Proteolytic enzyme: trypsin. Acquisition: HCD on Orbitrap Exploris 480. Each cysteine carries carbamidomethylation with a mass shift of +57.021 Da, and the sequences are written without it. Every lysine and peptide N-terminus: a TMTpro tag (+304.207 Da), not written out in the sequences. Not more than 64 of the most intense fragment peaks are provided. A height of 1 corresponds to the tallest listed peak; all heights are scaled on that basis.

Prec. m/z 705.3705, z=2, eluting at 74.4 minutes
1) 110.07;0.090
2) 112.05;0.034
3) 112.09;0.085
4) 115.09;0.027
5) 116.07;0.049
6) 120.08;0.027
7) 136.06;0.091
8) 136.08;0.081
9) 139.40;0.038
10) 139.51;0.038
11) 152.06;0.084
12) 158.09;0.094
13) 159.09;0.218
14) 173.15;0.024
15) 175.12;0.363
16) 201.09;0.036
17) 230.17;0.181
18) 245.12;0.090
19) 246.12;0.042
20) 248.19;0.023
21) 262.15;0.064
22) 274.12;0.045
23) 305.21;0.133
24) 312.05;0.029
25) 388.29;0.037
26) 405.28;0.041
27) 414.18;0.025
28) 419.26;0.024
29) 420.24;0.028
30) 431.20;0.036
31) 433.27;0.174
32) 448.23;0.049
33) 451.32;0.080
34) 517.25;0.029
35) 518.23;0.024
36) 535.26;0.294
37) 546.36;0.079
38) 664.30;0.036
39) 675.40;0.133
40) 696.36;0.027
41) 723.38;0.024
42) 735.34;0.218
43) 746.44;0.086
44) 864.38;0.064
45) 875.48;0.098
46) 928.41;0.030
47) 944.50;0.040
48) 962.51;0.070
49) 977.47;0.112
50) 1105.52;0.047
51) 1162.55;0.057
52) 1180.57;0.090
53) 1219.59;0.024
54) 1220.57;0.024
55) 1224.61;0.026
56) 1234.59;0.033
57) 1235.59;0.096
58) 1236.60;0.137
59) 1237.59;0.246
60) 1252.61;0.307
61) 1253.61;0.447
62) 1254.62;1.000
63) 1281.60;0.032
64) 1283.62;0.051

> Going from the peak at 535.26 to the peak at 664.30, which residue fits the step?
The step is 129.04; glutamate (E) has residue mass 129.04 and matches it.

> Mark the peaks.
- 175.12: y1 +R
- 262.15: y2 +S
- 448.23: y3 +W
- 535.26: y4 +S
- 664.30: y5 +E
- 735.34: y6 +A
- 864.38: y7 +E
- 977.47: y8 +L
- 433.27: b1 +Q
- 546.36: b2 +L
- 675.40: b3 +E
- 746.44: b4 +A
- 875.48: b5 +E
- 962.51: b6 +S
- 158.09: y1-NH3
- 245.12: y2-NH3
- 431.20: y3-NH3
- 517.25: y4-H2O
- 518.23: y4-NH3
- 944.50: b6-H2O
- 405.28: a1
- 696.36: parent-H2O++
- 112.09: imm(R-NH3)
- 159.09: imm(W)
- 305.21: tag ion

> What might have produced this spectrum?
#1 QLEAESWSR, probability 99%

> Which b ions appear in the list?
b1, b2, b3, b4, b5 and b6.

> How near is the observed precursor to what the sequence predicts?
Referenced to the computed m/z of 705.3708, the error is -0.5 ppm.

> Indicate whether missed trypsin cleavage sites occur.
Zero.

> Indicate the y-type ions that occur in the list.
y1, y2, y3, y4, y5, y6, y7 and y8.